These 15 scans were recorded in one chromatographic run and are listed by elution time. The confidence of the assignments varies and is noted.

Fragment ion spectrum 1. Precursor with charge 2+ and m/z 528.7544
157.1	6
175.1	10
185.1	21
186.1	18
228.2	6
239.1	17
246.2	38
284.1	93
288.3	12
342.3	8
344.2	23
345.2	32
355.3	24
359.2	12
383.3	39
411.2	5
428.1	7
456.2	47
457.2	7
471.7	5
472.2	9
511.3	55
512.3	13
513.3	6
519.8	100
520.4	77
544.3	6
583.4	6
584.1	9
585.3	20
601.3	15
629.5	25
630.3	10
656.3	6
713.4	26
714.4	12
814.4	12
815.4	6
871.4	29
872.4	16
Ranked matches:
1. NAGTGAEPSPR: 0.99
Chemical formula: C42H69N15O17 | Precursor error: -5.0 ppm | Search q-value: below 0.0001 | Precursor neutral mass: 1055.494 Da
Annotated peaks: y1 = 175.1, y3 = 359.2, y4 = 456.2, y5 = 585.3, y6 = 656.3, y7 = 713.4, y8 = 814.4, y9 = 871.4, y10++ = 471.7, b2 = 186.1, b4 = 344.2, b6 = 472.2, b7 = 601.3, y1-H2O = 157.1, y3-NH3 = 342.3, y5-H2O++ = 284.1, b5-H2O = 383.3, b7-NH3 = 584.1, precursor-H2O++ = 519.8, y4 13C = 457.2, y7 13C = 714.4, y8 13C = 815.4, y9 13C = 872.4

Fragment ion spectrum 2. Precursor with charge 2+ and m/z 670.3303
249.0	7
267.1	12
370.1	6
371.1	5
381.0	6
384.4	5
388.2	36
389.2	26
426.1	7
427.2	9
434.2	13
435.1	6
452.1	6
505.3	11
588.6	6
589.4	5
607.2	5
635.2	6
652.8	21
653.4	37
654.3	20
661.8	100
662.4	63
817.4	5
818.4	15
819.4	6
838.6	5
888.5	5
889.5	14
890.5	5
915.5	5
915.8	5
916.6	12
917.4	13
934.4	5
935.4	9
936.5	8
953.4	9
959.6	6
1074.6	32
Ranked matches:
1. EHNAAGTASIPSGK: 0.90
Chemical formula: C55H90N18O21 | Precursor error: -5.0 ppm | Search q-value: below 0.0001 | Precursor neutral mass: 1338.646 Da
Annotated peaks: y4 = 388.2, y9 = 817.4, y10 = 888.5, y11 = 959.6, b2 = 267.1, b4 = 452.1, y4-H2O = 370.1, b2-H2O = 249.0, b4-H2O = 434.2, b5-H2O = 505.3, b10-H2O = 934.4, b10-NH3 = 935.4

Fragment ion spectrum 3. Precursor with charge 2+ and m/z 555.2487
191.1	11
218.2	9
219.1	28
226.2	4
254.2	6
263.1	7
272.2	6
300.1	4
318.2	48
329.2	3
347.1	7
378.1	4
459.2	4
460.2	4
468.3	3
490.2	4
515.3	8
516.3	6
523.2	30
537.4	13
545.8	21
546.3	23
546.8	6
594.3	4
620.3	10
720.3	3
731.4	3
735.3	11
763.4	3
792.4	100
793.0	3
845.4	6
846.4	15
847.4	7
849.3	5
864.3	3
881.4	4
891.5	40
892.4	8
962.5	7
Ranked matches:
1. M(ox)AVGDC(cam)IEAK: 0.99
Chemical formula: C44H76N12O17S2 | Precursor error: -5.8 ppm | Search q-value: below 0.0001 | Precursor neutral mass: 1108.483 Da
Annotated peaks: y2 = 218.2, y5 = 620.3, y6 = 735.3, y7 = 792.4, y8 = 891.5, y9 = 962.5, b2 = 219.1, b3 = 318.2, b5 = 490.2, b7 = 763.4, b8 = 892.4, y3-H2O = 329.2, b3-H2O = 300.1, a2 = 191.1, precursor-H2O++ = 546.3

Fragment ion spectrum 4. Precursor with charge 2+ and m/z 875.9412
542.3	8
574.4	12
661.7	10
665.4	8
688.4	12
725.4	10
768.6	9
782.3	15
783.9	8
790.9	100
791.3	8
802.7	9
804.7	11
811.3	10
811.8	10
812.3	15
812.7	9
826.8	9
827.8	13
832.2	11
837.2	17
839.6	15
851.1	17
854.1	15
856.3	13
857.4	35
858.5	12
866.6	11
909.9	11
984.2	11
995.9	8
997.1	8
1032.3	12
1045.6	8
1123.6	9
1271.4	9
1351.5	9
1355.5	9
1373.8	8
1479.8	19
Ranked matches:
1. AVPQGTAGDAQQVQQPR: 0.90
Chemical formula: C72H119N25O26 | Precursor error: -4.5 ppm | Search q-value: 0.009 | Precursor neutral mass: 1749.868 Da
Annotated peaks: y13 = 1355.5, y15++ = 790.9, b14 = 1351.5, b15 = 1479.8, b8-NH3 = 665.4

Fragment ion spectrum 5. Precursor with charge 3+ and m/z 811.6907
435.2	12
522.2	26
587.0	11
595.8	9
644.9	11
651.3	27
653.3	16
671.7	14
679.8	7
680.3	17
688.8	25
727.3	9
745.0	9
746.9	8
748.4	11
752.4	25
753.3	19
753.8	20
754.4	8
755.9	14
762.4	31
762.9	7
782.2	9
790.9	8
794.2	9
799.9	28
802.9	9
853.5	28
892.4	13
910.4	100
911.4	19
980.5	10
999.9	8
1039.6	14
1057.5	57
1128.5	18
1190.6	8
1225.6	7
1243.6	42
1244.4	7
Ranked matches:
1. WHQDNQNGPIDAFGTTESSSNK: 0.99
Chemical formula: C102H149N31O39 | Precursor error: -5.2 ppm | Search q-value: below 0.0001 | Precursor neutral mass: 2432.050 Da
Annotated peaks: y4 = 435.2, y5 = 522.2, y6 = 651.3, y7 = 752.4, y8 = 853.5, y9 = 910.4, y10 = 1057.5, y11 = 1128.5, y12 = 1243.6, y14++ = 727.3, y15++ = 755.9, b8 = 980.5, b10 = 1190.6, b10++ = 595.8, b12++ = 688.8, b13++ = 762.4, b14++ = 790.9, b18++ = 999.9, y10-H2O = 1039.6, y12-H2O = 1225.6, y15-H2O++ = 746.9, b12-H2O++ = 679.8, b11++ or a5 = 653.3, y9 13C = 911.4, y12 13C = 1244.4

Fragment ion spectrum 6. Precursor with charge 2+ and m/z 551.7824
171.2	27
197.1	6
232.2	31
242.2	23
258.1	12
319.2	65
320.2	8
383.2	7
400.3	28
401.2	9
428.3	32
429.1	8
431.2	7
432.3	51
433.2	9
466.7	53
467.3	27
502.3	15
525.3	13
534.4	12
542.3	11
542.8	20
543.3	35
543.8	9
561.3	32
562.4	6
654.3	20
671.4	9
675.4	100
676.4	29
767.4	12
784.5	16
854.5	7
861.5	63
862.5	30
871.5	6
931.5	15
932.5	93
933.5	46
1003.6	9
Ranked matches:
1. VAAWNELSGR: 0.99
Chemical formula: C48H75N15O15 | Precursor error: -5.9 ppm | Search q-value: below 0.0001 | Precursor neutral mass: 1101.550 Da
Annotated peaks: y2 = 232.2, y3 = 319.2, y4 = 432.3, y5 = 561.3, y6 = 675.4, y7 = 861.5, y7++ = 431.2, y8 = 932.5, y8++ = 466.7, y9 = 1003.6, y9++ = 502.3, b2 = 171.2, b3 = 242.2, b4 = 428.3, b5 = 542.3, b6 = 671.4, b7 = 784.5, b8 = 871.5, b5-NH3 = 525.3, b6-NH3 = 654.3, b7-NH3 = 767.4, b8-NH3 = 854.5, a4 = 400.3, precursor-H2O++ = 542.8, b4 13C = 429.1, y4 13C = 433.2, y5 13C = 562.4, y6 13C = 676.4, y7 13C = 862.5, y8 13C = 933.5

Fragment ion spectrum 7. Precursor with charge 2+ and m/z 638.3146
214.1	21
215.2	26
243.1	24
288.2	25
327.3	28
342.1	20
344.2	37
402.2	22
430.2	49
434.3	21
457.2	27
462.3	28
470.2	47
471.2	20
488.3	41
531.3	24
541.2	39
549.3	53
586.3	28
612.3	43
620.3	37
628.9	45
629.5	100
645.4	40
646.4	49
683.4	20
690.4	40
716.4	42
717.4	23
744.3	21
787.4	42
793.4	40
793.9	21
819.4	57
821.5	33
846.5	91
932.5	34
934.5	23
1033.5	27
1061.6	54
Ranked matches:
1. DVEIEVETVDK: 0.99
Chemical formula: C54H90N12O23 | Precursor error: -7.5 ppm | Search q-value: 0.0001 | Precursor neutral mass: 1274.615 Da
Annotated peaks: y4 = 462.3, y6 = 690.4, y7 = 819.4, y8 = 932.5, y9 = 1061.6, y9++ = 531.3, b2 = 215.2, b3 = 344.2, b4 = 457.2, b5 = 586.3, precursor-H2O++ = 629.5

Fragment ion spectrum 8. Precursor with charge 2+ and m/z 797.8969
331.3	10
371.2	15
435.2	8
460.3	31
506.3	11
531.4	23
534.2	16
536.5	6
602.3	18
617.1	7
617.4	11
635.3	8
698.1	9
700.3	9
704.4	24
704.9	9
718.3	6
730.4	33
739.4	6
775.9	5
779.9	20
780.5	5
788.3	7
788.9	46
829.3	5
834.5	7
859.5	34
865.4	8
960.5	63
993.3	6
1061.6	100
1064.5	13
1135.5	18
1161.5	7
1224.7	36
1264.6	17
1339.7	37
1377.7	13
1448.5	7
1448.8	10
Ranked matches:
1. VGVDYTTEQAAELAK: 0.99
Chemical formula: C69H111N17O26 | Precursor error: -5.9 ppm | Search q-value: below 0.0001 | Precursor neutral mass: 1593.779 Da
Annotated peaks: y3 = 331.3, y4 = 460.3, y5 = 531.4, y6 = 602.3, y7 = 730.4, y8 = 859.5, y9 = 960.5, y10 = 1061.6, y11 = 1224.7, y12 = 1339.7, b4 = 371.2, b5 = 534.2, b6 = 635.3, b8 = 865.4, b9 = 993.3, b10 = 1064.5, b11 = 1135.5, b12 = 1264.6, b13 = 1377.7, b14 = 1448.8, y14-H2O++ = 739.4, b6-H2O = 617.4, b7-H2O = 718.3, a5 = 506.3, precursor-H2O++ = 788.9

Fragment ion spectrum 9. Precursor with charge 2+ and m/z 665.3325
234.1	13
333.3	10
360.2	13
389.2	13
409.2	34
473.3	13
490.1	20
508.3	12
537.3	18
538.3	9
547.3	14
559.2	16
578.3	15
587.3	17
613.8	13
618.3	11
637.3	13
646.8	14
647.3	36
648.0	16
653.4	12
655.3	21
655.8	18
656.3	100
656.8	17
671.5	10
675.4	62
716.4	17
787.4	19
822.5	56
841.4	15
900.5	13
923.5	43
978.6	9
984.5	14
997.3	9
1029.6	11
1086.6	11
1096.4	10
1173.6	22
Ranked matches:
1. GVSYTFGADVVSK: 0.99
Chemical formula: C60H92N14O20 | Precursor error: -8.1 ppm | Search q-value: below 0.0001 | Precursor neutral mass: 1328.650 Da
Annotated peaks: y2 = 234.1, y3 = 333.3, y5 = 547.3, y6 = 618.3, y7 = 675.4, y8 = 822.5, y9 = 923.5, y10 = 1086.6, y11 = 1173.6, y11++ = 587.3, b5 = 508.3, b6 = 655.3, b4-H2O = 389.2, b6-H2O = 637.3, precursor-H2O++ = 656.3

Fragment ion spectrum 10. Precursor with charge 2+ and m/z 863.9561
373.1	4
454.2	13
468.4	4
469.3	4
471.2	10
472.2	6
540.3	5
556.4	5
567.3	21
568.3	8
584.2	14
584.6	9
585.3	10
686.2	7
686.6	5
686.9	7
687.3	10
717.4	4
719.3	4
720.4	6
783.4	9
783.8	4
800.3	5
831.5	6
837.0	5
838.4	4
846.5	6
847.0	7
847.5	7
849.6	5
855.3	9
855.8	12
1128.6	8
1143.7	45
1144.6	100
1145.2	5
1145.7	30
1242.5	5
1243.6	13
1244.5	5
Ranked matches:
1. ISGNIVPNSC(cam)PSVAALK: 0.60
Precursor neutral mass: 1725.898 Da
Annotated peaks: y11 = 1143.7, y12 = 1242.5, b6 = 584.2, b5-NH3 = 468.4, b6-NH3 = 567.3, a6 = 556.4, precursor-H2O++ = 855.3, precursor-NH3++ = 855.8, b6-NH3 13C = 568.3

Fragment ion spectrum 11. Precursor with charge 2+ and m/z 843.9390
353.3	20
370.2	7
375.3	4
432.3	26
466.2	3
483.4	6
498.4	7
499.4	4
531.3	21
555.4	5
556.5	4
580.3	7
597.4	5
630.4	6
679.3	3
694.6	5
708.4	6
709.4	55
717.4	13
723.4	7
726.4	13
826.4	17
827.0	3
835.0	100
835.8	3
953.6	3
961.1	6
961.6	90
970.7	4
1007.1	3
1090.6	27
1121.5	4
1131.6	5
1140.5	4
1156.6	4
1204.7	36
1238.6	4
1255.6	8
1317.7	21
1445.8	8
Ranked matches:
1. QLQLNEPFSVVGGGGGK: 0.99
Chemical formula: C74H119N21O24 | Precursor error: -6.1 ppm | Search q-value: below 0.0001 | Precursor neutral mass: 1685.863 Da
Annotated peaks: y5 = 375.3, y6 = 432.3, y7 = 531.3, y8 = 630.4, y9 = 717.4, y11 = 961.6, y12 = 1090.6, y13 = 1204.7, y14 = 1317.7, y15 = 1445.8, y15++ = 723.4, b3 = 370.2, b4 = 483.4, b5 = 597.4, b6 = 726.4, b8 = 970.7, b10 = 1156.6, b11 = 1255.6, b3-NH3 = 353.3, b4-NH3 = 466.2, b5-NH3 = 580.3, b6-H2O = 708.4, b6-NH3 = 709.4, b8-NH3 = 953.6, b11-NH3 = 1238.6, precursor-H2O++ = 835.0

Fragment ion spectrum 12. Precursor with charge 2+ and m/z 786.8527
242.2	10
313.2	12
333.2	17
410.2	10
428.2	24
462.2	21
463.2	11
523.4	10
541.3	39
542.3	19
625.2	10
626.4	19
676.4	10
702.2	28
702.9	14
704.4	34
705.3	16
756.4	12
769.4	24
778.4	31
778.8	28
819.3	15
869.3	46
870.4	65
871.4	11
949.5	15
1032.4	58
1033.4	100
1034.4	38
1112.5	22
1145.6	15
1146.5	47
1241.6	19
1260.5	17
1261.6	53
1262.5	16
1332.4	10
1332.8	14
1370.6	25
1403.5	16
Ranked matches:
1. GIAADLYDEYEEGK: 0.99
Chemical formula: C69H101N15O27 | Precursor error: -5.3 ppm | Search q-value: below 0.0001 | Precursor neutral mass: 1571.691 Da
Annotated peaks: y3 = 333.2, y4 = 462.2, y5 = 625.2, y7 = 869.3, y8 = 1032.4, y9 = 1145.6, y10 = 1260.5, b3 = 242.2, b4 = 313.2, b5 = 428.2, b6 = 541.3, b7 = 704.4, b8 = 819.3, b5-H2O = 410.2, a7 = 676.4, precursor-NH3++ = 778.8, b7 13C = 705.3

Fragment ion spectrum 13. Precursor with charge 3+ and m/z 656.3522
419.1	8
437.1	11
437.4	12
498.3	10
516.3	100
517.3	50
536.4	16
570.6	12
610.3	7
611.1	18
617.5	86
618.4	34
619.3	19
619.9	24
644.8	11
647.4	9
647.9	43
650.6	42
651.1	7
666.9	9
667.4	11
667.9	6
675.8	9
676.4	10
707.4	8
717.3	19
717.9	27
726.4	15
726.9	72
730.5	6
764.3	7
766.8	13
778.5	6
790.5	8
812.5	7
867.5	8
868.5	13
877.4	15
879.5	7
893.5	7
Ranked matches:
1. TLVAIGTHDLDTLTPPFR: 0.90
Chemical formula: C89H143N23O27 | Precursor error: -8.9 ppm | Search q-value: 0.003 | Precursor neutral mass: 1966.035 Da
Annotated peaks: y3 = 419.1, y4 = 516.3, y5 = 617.5, y6 = 730.5, y16++ = 877.4, b13++ = 676.4, b12-H2O++ = 610.3, b13-H2O++ = 666.9, b14-H2O++ = 717.3, b5 or y4-H2O = 498.3, b14++ or y13-H2O++ = 726.4, precursor-H2O+++ = 650.6, y5 13C = 618.4

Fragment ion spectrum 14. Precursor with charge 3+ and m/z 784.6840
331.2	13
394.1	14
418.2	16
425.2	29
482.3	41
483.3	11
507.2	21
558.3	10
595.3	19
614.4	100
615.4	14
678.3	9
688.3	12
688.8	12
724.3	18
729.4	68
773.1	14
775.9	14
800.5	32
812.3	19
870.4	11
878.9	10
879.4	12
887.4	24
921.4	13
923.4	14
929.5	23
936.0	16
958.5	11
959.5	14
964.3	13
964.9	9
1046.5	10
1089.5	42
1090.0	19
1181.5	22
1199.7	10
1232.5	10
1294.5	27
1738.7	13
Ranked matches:
1. DMFIGNNEMEIEEADPVSGVR: 0.99
Chemical formula: C98H154N26O37S2 | Precursor error: -4.6 ppm | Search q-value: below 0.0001 | Precursor neutral mass: 2351.030 Da
Annotated peaks: y3 = 331.2, y4 = 418.2, y6 = 614.4, y7 = 729.4, y8 = 800.5, y9 = 929.5, y17++ = 923.4, b3 = 394.1, b4 = 507.2, b6 = 678.3, b8 = 921.4, b10 = 1181.5, b11 = 1294.5, b14++ = 812.3, b15 = 1738.7, b20++ = 1089.5, y6 13C = 615.4

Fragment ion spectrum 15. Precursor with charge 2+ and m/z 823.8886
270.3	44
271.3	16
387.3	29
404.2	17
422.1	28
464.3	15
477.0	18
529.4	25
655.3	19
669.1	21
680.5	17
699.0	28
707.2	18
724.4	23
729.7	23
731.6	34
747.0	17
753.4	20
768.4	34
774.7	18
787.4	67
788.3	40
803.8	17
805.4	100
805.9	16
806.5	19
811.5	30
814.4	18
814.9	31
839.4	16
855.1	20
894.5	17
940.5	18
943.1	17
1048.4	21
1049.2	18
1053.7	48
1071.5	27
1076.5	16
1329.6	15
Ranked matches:
1. EYSDVLTALDEYTK: 0.90
Chemical formula: C73H111N15O28 | Precursor error: -5.9 ppm | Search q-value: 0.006 | Precursor neutral mass: 1645.763 Da
Annotated peaks: y5 = 655.3, y6 = 768.4, y7 = 839.4, y8 = 940.5, y9 = 1053.7, b6 = 707.2, precursor-H2O++ = 814.9

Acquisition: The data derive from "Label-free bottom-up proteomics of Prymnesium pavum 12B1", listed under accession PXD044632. The specimen is from Prymnesium parvum. Conditions of this sample: strain: 12B1; material: lyophilized cell pellet; extract: tryptic peptides (urea/SDS lysate). The proteins underwent trypsin digestion. The instrument was Orbitrap Fusion, and the fragmentation method was CID. Fragment masses are of low resolution, good to about 0.5 m/z.